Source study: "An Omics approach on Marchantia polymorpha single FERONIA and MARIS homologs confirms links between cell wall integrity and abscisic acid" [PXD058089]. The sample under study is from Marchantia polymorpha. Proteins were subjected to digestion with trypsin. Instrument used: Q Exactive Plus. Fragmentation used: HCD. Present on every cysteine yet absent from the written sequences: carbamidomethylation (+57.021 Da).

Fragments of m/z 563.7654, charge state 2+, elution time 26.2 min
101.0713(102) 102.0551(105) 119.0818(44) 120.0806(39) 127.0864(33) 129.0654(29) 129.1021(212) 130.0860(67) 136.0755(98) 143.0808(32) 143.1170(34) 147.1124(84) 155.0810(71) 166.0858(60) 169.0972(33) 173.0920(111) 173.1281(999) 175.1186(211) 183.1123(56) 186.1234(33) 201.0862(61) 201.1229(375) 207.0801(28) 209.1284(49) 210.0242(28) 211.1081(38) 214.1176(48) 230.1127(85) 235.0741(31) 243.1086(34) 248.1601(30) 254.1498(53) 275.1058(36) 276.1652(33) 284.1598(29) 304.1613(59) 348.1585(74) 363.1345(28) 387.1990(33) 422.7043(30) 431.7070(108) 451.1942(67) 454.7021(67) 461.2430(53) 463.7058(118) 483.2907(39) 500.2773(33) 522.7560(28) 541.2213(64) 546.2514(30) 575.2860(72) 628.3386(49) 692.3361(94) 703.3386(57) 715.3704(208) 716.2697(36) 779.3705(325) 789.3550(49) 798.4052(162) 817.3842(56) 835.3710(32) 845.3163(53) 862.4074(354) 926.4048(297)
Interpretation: TVM(ox)SQLM(ox)ER
Assignment confidence: 99%
Other candidates: nothing close
Formula: C44H79N13O17S2; Calculated monoisotopic mass: 1125.5158 Da; Error: +0.4 ppm; Cleavages seen: 6 of 8; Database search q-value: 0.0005; Order not fixed by the main ion series: T1-V2, Q5-L6
Assigned peaks:
y1: 175.1186
y2: 304.1613
y3: 451.1942
y5: 692.3361
y6: 779.3705
y7: 926.4048
y7++: 463.7058
b2: 201.1229
b3: 348.1585
y3-CH4SO: 387.1990
y5-CH4SO: 628.3386
y6-CH4SO: 715.3704
y7-CH4SO: 862.4074
y7-CH4SO++: 431.7070
y7-H2O++: 454.7021
b2-H2O: 183.1123
b3-CH4SO: 284.1598
a2: 173.1281
int M(ox)S-CO: 207.0801
int M(ox)S: 235.0741
int M(ox)SQ: 363.1345
immonium Q: 101.0713
immonium E: 102.0551